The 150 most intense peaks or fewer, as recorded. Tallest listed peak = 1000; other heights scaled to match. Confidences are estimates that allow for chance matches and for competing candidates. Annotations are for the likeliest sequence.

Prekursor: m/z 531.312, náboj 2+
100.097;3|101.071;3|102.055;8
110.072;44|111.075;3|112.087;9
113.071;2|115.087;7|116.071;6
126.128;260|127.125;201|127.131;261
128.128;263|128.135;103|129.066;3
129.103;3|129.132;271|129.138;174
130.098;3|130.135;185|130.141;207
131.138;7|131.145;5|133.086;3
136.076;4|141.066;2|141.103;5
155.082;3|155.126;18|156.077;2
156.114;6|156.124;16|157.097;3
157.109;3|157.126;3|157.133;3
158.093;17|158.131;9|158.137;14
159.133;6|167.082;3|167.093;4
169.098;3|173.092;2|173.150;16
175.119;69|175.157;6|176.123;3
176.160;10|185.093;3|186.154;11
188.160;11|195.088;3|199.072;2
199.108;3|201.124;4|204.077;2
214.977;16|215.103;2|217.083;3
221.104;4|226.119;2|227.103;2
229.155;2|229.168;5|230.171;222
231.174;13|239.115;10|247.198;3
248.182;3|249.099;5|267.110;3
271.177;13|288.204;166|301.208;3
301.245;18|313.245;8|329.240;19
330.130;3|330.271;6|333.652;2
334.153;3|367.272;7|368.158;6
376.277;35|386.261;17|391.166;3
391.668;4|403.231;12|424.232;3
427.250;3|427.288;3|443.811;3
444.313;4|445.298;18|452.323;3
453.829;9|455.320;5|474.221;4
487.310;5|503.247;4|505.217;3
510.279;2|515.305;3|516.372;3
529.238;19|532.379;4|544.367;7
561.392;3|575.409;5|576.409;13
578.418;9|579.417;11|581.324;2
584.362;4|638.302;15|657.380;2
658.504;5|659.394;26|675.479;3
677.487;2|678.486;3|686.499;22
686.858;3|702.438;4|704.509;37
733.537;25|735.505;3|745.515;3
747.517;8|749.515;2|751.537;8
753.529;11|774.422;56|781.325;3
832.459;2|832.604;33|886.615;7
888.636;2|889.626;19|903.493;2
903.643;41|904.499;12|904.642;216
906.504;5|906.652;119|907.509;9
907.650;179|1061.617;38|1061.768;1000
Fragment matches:
y(1)	175.119
y(2)	288.204
y(3)	403.231
b(2)	445.298
b(3)	544.367
b(4)	659.394
b(5)	774.422
y(1)-H2O	157.109
y(1)-NH3	158.093
y(2)-NH3	271.177
b(2)-H2O	427.288
a(3)	516.372
precursor	1061.617
immonium R-NH3	112.087
intact tag	230.171
reporter	126.128
reporter	127.125
reporter	127.131
reporter	128.128
reporter	128.135
reporter	129.132
reporter	129.138
reporter	130.135
reporter	130.141
reporter	131.138
reporter	131.145
y(1) 13C	176.123
intact tag 13C	231.174
Likeliest peptide: SK(+229.16)VDDLR [tentative] / (+229.16)-TSIQDLR [doubtful]
The evidence is split between these peptides.
Neutral mass: 1060.609 Da

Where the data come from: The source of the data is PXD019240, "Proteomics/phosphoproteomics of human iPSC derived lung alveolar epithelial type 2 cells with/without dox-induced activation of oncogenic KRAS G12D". Material from Homo sapiens was analysed. Conditions of this sample: strain: iPSC line with NKX2-1 GFP and SFTPC tdTomato reporters; material: iPSC-derived alveolar epithelial type 2 cells; genotype: doxycycline-inducible KRAS G12D in AAVS1; extract: whole proteome; tmt mix: doxycycline vs vehicle. The proteins underwent trypsin digestion. Instrument of acquisition: Q Exactive HF-X. Where isotope peaks gave a fragment's charge, it was converted to its singly charged m/z.